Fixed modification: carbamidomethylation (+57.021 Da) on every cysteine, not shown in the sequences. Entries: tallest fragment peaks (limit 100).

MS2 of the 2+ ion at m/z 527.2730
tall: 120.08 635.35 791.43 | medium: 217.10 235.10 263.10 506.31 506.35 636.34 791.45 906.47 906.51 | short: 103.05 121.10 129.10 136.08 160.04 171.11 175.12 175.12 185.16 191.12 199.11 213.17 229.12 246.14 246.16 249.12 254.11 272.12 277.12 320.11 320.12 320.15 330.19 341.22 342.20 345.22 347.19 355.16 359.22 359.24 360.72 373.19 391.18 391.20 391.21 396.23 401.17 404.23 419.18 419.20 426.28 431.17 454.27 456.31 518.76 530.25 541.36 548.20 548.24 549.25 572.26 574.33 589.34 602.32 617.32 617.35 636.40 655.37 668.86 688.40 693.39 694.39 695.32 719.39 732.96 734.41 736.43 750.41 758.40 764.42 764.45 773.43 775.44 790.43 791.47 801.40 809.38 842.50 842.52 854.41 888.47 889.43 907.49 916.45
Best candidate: FN[+0.9840]GVEFLAR
Match confidence: 99%
Mods: deamidation on N2; Monoisotopic mass: 1052.5291 Da; Precursor mass error: +2.2 ppm; Intensity explained: 54%; Bond coverage: 8 of 8; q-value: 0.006
Identified fragments:
  175.12 y1+
  246.16 y2+
  359.24 y3+
  506.31 y4+
  635.35 y5+
  734.41 y6+
  791.43 y7+
  396.23 y7++
  906.47 y8+
  263.10 b2+
  320.12 b3+
  419.20 b4+
  548.24 b5+
  695.32 b6+
  342.20 y3-NH3+
  617.35 y5-H2O+
  773.43 y7-H2O+
  888.47 y8-H2O+
  889.43 y8-NH3+
  401.17 b4-H2O+
  235.10 a2+
  391.20 a4+
  518.76 precursor-NH3++
  229.12 internal-VE
  272.12 internal-N[+0.9840]GV
  120.08 Imm-F

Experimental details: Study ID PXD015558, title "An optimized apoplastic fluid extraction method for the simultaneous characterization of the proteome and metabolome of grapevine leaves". The sample was sourced from Vitis vinifera. Apoplastic fluid from vacuum-infiltrated leaves; proteins precipitated with ammonium acetate in methanol, separated by 1D gel into two fractions, in-gel trypsin digestion; nanoLC425 Eksigent coupled to a TripleTOF 6600, search against NCBI Vitis vinifera. Recorded for this sample: material: leaf apoplastic fluid; extract: apoplastic proteins, methanol/ammonium acetate precipitated, in-gel trypsin digest. The sample was digested using trypsin. The instrument in this experiment was TripleTOF 6600.